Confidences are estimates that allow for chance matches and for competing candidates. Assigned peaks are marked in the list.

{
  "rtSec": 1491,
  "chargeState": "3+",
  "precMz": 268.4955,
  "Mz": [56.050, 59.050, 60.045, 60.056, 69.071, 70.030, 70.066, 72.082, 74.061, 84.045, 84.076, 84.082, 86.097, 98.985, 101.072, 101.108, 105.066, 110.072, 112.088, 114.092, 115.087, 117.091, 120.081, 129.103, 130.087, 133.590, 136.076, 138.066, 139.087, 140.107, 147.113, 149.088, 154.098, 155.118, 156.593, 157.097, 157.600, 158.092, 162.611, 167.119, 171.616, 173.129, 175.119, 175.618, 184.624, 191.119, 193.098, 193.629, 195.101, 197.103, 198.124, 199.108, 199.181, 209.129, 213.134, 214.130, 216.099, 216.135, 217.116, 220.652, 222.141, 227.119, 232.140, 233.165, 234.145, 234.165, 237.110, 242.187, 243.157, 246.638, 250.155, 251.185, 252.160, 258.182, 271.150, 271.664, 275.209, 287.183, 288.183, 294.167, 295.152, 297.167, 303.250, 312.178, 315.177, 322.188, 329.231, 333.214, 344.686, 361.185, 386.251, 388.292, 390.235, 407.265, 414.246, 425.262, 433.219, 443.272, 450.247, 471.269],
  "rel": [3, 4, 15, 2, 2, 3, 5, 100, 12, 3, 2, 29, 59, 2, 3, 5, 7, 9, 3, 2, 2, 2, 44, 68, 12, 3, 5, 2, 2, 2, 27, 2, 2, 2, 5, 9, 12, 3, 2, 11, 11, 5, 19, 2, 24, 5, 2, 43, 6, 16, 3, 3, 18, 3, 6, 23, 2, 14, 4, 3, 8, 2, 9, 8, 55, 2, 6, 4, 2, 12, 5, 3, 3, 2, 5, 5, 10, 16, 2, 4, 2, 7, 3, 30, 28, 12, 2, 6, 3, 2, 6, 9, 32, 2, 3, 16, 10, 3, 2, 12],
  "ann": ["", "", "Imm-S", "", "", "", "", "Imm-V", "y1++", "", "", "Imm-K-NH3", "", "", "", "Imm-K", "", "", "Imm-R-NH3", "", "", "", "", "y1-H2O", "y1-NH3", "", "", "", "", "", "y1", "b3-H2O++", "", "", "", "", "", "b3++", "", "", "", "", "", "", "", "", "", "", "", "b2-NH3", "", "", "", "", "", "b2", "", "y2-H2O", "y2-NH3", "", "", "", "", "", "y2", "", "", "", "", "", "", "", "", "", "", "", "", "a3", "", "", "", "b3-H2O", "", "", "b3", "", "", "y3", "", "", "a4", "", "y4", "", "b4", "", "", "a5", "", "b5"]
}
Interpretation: GRTVGVSK, 95%
Elemental formula: C33H62N12O11; Error: -1.8 ppm; Backbone bonds with an ion: 6 of 7; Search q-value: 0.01; From protein: Small ribosomal subunit protein uS13 (RPS18, P62269); Position in protein: 143-150; Species: Homo sapiens; Precursor neutral mass: 802.465 Da; Residues whose order the peaks leave open: G1-R2

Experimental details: Derived from Homo sapiens. Experimental condition: strain: U2OS; material: cells (histone gel bands from total extract). The protease here was trypsin. Peptides were fragmented with HCD and the spectra were recorded on Q Exactive HF.